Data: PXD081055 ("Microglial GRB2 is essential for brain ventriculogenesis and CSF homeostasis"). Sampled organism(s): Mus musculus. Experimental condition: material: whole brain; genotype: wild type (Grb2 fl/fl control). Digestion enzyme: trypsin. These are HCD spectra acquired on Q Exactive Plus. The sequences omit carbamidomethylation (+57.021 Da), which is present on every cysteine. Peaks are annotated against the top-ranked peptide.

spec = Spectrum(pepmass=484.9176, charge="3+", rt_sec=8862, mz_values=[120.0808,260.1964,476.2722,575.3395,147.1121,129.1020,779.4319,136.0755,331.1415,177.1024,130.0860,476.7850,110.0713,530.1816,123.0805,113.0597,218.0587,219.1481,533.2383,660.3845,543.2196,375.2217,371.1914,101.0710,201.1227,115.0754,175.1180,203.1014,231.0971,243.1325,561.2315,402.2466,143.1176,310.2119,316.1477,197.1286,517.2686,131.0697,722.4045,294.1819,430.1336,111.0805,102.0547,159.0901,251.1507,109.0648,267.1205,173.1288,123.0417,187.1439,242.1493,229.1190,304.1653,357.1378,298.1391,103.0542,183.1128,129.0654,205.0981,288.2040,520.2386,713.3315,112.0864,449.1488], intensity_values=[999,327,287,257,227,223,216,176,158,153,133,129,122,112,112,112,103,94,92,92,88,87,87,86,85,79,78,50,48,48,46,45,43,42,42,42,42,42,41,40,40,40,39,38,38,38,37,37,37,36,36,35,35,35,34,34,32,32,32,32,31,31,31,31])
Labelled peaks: y1 at 147.1121, y2 at 260.1964, y3 at 375.2217, y4 at 476.2722, y5 at 575.3395, y6 at 722.4045, y7 at 779.4319, b2 at 231.0971, b5 at 561.2315, y1-18 at 129.1020, y1-17 at 130.0860, b4-18 at 430.1336, b5-18 at 543.2196, b7-18 at 713.3315, a2 at 203.1014, a5 at 533.2383, internal VT-28 at 173.1288, internal GF-28 at 177.1024, internal VT-18 at 183.1128, internal VT at 201.1227, internal GF at 205.0981, internal CG at 218.0587, internal DL at 229.1190, internal VTD-18 at 298.1391, internal GFV at 304.1653, internal VTD at 316.1477, internal CGL at 331.1415, imm. E at 102.0547, imm. F at 120.0808
Best match: TECGLLGFVTDLK [confident]
PTMs: only the fixed ones; Formula: C64H105N15O21S; Monoisotopic mass: 1451.7330 Da; Explained intensity: 65%; Bond coverage: 9 of 12; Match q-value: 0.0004; Organism: Mus musculus; Measured neutral mass: 1451.731 Da; Order taken from the database: T1-E2, C3-L5